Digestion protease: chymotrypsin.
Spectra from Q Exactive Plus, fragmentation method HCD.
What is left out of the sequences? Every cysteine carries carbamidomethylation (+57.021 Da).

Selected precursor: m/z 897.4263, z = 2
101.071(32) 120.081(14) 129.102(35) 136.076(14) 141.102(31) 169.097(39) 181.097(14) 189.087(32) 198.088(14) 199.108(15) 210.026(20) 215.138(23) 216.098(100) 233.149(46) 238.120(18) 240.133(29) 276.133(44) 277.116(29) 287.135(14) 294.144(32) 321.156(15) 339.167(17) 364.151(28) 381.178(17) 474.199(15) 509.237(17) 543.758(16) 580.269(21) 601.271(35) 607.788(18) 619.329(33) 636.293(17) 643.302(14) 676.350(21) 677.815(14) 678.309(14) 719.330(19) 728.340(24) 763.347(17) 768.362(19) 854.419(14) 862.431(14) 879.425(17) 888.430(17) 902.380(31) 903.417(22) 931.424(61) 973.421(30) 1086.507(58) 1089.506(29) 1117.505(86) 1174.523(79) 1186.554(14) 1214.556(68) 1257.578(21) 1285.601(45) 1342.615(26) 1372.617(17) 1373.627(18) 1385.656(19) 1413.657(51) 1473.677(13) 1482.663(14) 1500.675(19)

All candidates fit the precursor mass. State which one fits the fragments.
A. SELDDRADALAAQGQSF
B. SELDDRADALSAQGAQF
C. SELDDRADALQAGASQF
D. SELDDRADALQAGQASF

Candidate C. Count of matched b and y ions: 6 for A, 7 for B, 15 for C and 11 for D.

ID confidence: 90%
Explained peaks:
101.071 Q immonium
120.081 F immonium
189.087 a2
198.088 int GAS-H2O
216.098 int GAS
276.133 y2-H2O
277.116 y2-NH3
287.135 int ASQ
294.144 y2
364.151 y3-NH3
381.178 y3
509.237 y5
543.758 b10^2
580.269 y6
607.788 b11^2
643.302 b12^2
888.430 parent-H2O^2
902.380 b8
973.421 b9
1086.507 b10
1214.556 b11
1285.601 b12
1342.615 b13
1385.656 a14
1413.657 b14
1482.663 b15-H2O
1500.675 b15